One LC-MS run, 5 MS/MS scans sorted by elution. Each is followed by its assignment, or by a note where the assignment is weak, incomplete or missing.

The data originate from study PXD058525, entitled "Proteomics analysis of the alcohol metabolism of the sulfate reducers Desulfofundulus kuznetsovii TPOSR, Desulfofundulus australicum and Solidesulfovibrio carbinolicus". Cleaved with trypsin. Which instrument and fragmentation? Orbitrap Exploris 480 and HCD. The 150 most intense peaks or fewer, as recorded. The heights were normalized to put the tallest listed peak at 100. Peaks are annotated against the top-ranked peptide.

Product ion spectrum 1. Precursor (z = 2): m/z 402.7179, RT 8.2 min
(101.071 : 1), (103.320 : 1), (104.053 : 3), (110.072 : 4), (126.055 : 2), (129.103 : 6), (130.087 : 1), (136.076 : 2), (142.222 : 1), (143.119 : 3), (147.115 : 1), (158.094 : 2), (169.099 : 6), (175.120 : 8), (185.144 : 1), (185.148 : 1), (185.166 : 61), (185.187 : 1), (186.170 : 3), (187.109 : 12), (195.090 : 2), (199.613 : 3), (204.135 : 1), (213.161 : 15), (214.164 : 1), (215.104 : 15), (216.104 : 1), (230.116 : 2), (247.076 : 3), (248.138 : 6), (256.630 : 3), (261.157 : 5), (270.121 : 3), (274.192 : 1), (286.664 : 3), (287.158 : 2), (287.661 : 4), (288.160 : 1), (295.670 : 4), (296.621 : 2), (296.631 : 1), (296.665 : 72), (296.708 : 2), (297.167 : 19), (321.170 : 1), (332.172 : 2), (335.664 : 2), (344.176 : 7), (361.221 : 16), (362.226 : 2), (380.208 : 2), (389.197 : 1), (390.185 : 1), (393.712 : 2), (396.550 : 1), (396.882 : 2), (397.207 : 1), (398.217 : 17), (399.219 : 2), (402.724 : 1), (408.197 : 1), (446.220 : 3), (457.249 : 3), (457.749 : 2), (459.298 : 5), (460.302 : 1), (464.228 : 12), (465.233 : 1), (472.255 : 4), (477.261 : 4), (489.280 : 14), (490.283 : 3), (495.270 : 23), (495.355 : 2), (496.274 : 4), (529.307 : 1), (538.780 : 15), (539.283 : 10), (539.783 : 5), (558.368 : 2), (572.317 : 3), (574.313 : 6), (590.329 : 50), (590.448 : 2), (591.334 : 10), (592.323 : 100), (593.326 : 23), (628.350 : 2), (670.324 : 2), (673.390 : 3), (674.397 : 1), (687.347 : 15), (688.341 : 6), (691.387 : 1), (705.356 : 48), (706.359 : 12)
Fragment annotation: y1 +R at 175.120, y2 +V at 274.192, y3 +S at 361.221, y4 +Q at 489.280, y5 +T at 590.329, y5^2 at 295.670, y6 +D at 705.356, b2 +VD at 215.104, y1-NH3 at 158.094, y4-NH3 at 472.255, y5-H2O at 572.317, y5-H2O^2 at 286.664, y5-NH3^2 at 287.158, y6-H2O at 687.347, y6-H2O^2 at 344.176, a2 at 187.109, precursor-H2O^2 at 393.712, immonium Q at 101.071, y3 isotope at 362.226, y4 isotope at 490.283, y5 isotope at 591.334, y6 isotope at 706.359
Sequences that fit:
1) VDTQSVR (very strong)
Modified residues: none
Chemical formula: C32H57N11O13
Order not fixed by the main ion series: none
Probably co-isolated: LVPPHGGK [z=2] - y1 at 147.115, y2 at 204.135, b2 at 213.161, y3 at 261.157, y4 at 398.217, y5 at 495.270, y6 at 592.323

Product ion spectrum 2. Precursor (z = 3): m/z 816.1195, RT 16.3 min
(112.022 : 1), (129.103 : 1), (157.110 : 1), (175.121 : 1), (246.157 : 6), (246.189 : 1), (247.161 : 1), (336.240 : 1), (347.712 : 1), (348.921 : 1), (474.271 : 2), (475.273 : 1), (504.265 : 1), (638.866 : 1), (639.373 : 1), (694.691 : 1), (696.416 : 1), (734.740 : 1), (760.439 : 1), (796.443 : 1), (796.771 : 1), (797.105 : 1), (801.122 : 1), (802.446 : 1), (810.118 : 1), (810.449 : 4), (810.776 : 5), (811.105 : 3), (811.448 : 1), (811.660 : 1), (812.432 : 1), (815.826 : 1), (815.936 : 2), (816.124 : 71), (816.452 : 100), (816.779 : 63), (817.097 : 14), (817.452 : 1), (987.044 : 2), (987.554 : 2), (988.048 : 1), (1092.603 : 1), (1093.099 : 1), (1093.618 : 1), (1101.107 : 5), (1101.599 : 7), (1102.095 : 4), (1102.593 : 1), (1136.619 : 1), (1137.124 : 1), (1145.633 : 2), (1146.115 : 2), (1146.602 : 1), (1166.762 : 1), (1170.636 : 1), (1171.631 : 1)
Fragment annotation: y1 +R at 175.121, y2 +A at 246.157, y4 +LD at 474.271, y12 at 1170.636, y25^2 at 1145.633, b7^2 at 347.712, b14^2 at 638.866, b22^2 at 987.044, b24^2 +LD at 1101.107, b25^2 +A at 1136.619, y1-H2O at 157.110, b24-NH3^2 at 1092.603, precursor-H2O^3 at 810.118, precursor-NH3^3 at 810.449, precursor^3 at 816.124, y2 isotope at 247.161, y4 isotope at 475.273, b14^2 isotope at 639.373, precursor-NH3^3 isotope at 810.776, precursor-NH3^3 2nd isotope at 811.105, precursor^3 isotope at 816.452, precursor^3 2nd isotope at 816.779, b22^2 isotope at 987.554, b22^2 2nd isotope at 988.048, b24-NH3^2 isotope at 1093.099, b24^2 isotope at 1101.599, b24^2 2nd isotope at 1102.095, b24^2 3rd isotope at 1102.593, b25^2 isotope at 1137.124, y12 isotope at 1171.631
Sequences that fit:
1) RPAAAARPSGAAAKPASGVGIDLDAR (weak)

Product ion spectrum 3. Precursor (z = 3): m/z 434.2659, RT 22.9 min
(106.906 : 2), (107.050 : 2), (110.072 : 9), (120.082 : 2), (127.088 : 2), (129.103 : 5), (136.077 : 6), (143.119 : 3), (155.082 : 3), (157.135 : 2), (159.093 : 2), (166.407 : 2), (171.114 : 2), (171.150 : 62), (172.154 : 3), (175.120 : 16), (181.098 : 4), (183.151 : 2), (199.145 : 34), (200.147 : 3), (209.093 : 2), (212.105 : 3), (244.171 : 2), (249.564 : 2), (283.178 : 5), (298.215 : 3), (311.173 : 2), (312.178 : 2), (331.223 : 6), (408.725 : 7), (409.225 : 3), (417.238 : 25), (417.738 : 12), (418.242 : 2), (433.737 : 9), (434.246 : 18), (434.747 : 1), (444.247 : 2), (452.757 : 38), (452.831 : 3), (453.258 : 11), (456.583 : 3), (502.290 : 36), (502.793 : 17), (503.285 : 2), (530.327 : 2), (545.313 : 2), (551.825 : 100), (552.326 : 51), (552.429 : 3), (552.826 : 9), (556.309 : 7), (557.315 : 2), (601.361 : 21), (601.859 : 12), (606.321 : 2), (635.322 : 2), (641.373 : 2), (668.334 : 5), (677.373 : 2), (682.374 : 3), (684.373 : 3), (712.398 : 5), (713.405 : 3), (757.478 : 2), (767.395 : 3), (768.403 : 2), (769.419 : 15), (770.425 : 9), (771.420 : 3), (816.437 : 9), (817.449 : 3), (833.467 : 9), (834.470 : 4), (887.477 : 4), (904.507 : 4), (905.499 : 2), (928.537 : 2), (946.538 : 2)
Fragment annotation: y1 +R at 175.120, y2 +R at 331.223, y6 at 833.467, y6^2 at 417.238, y7 +A at 904.507, y7^2 at 452.757, y8^2 +V at 502.290, y9^2 +V at 551.825, y10^2 +V at 601.361, b2 +VV at 199.145, b3 +V at 298.215, y6-NH3 at 816.437, y6-NH3^2 at 408.725, y7-NH3 at 887.477, y7-NH3^2 at 444.247, a2 at 171.150, internal VA-CO at 143.119, internal VA at 171.114, immonium Y at 136.077, a2 isotope at 172.154, b2 isotope at 200.147, y6-NH3^2 isotope at 409.225, y6^2 isotope at 417.738, y6^2 2nd isotope at 418.242, y7^2 isotope at 453.258, y8^2 isotope at 502.793, y9^2 isotope at 552.326, y9^2 2nd isotope at 552.826, y10^2 isotope at 601.859, y6 isotope at 834.470
Sequences that fit:
1) VVVVAPLYERR (very strong)
Modified residues: none
Chemical formula: C60H101N17O15
Order not fixed by the main ion series: P6-E9

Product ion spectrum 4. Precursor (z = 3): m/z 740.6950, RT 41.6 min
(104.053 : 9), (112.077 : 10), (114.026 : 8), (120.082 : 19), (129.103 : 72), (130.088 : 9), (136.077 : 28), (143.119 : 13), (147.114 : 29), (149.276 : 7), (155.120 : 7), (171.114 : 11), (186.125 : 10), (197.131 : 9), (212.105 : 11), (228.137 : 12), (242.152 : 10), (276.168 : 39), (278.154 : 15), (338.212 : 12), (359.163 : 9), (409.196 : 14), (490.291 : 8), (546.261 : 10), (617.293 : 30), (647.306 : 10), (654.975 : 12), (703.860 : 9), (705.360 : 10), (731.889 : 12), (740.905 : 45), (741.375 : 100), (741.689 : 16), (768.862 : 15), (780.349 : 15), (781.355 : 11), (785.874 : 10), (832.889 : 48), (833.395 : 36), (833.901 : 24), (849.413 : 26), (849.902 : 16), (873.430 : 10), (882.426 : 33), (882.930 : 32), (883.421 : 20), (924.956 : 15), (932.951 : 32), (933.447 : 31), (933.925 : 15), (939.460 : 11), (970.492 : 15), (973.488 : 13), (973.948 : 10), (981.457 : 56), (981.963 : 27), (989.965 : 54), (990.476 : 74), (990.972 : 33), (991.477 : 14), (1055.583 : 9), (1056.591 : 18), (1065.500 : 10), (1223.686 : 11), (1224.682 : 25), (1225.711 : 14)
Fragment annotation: y1 +K at 147.114, y2 +M at 278.154, y3 +M at 409.196, y10^2 at 647.306, y13^2 +EEL at 832.889, y14^2 +V at 882.426, y15^2 +T at 932.951, y16^2 +N at 989.965, b3 +AGI at 242.152, y1-H2O at 129.103, y1-NH3 at 130.088, y16-NH3^2 at 981.457, immonium M at 104.053, y13^2 isotope at 833.395, y13^2 2nd isotope at 833.901, y14^2 isotope at 882.930, y15^2 isotope at 933.447, y16-NH3^2 isotope at 981.963
Sequences that fit:
1) AGINTVEELIQRNEEDMMK (strong)
Modified residues: none
Chemical formula: C91H154N26O34S2
Order not fixed by the main ion series: A1-I3, E7-L9, I10-D16

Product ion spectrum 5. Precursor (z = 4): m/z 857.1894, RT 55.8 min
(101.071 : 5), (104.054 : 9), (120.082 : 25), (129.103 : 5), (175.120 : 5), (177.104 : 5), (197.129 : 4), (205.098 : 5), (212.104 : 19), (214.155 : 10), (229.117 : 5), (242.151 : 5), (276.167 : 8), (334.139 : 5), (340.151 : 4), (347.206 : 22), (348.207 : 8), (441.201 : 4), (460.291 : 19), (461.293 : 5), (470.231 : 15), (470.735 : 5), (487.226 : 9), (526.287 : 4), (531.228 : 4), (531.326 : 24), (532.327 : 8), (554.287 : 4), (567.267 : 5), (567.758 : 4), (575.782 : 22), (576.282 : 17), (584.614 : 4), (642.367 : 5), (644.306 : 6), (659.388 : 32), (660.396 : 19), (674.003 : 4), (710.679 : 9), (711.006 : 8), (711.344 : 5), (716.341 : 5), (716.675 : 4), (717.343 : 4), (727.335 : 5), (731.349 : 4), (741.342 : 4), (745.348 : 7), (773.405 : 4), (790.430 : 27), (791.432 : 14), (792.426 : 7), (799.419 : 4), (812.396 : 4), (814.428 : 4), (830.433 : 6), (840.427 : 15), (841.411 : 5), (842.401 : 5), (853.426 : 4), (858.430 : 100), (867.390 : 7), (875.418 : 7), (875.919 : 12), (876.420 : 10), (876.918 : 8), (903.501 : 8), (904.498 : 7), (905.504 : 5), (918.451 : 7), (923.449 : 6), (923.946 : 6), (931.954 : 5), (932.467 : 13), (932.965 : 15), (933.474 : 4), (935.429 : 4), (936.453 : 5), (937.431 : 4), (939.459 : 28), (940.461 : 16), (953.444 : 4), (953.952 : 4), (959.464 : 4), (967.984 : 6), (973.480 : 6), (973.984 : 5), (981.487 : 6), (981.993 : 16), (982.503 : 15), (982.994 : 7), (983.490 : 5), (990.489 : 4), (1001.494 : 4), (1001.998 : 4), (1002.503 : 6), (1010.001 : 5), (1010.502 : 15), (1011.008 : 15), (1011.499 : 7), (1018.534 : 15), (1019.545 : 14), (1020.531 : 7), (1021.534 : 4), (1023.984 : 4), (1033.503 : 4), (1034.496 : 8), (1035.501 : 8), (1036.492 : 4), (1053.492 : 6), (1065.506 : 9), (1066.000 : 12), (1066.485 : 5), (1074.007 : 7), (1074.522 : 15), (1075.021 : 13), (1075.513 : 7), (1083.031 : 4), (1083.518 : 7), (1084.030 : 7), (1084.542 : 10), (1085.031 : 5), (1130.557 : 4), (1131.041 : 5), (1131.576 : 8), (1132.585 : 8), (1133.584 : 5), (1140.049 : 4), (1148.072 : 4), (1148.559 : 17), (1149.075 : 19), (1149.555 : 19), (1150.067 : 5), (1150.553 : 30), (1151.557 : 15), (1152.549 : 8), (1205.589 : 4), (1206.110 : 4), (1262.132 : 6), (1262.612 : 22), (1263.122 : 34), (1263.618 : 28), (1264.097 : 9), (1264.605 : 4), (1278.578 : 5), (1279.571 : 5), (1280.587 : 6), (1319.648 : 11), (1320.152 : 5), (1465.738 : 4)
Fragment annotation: y1 +R at 175.120, y2 +T at 276.167, y3 +A at 347.206, y4 +L at 460.291, y5 +A at 531.326, y6 +Q at 659.388, y7 +M at 790.430, y8 +L at 903.501, y9 +D at 1018.534, b4 at 487.226, b6 +PF at 731.349, b8 +GF at 935.429, b9 +V at 1034.496, b10 +D at 1149.555, b11 +E at 1278.578, b15^2 at 875.418, b16^2 +I at 931.954, b17^2 +V at 981.487, b18^2 +G at 1010.001, b19^2 +F at 1083.518, b20^2 +E at 1148.072, b22^2 +ID at 1262.132, y6-NH3 at 642.367, y7-NH3 at 773.405, y9-NH3 at 1001.494, y15-NH3^2 at 830.433, b13-H2O^2 at 745.348, b16-NH3^2 at 923.449, b19-H2O^2 at 1074.522, internal GFE at 334.139, immonium Q at 101.071, immonium M at 104.054, immonium F at 120.082, y3 isotope at 348.207, y4 isotope at 461.293, y5 isotope at 532.327, y6 isotope at 660.396, y7 isotope at 791.432, b15^2 isotope at 875.919, b15^2 2nd isotope at 876.420, b15^2 3rd isotope at 876.918, y8 isotope at 904.498, y8 2nd isotope at 905.504, b16-NH3^2 isotope at 923.946, y9 isotope at 1019.545, b9 isotope at 1035.501, b19-H2O^2 isotope at 1075.021, b19-H2O^2 2nd isotope at 1075.513, b11 isotope at 1279.571
Sequences that fit:
1) DSQRPFGFVDEKTNQIVGFEIDLMQALATR (very strong)
Modified residues: none
Chemical formula: C151H237N41O48S
Order not fixed by the main ion series: D1-R4, P5-F6, G7-F8, K12-Q15
Probably co-isolated: QITDLLDAAGMKYHVYDETIPNPTDENVHK [z=4] - b2 at 242.151, b7 at 799.419, y7 at 842.401, y8 at 939.459, y9 at 1053.492, y10 at 1150.553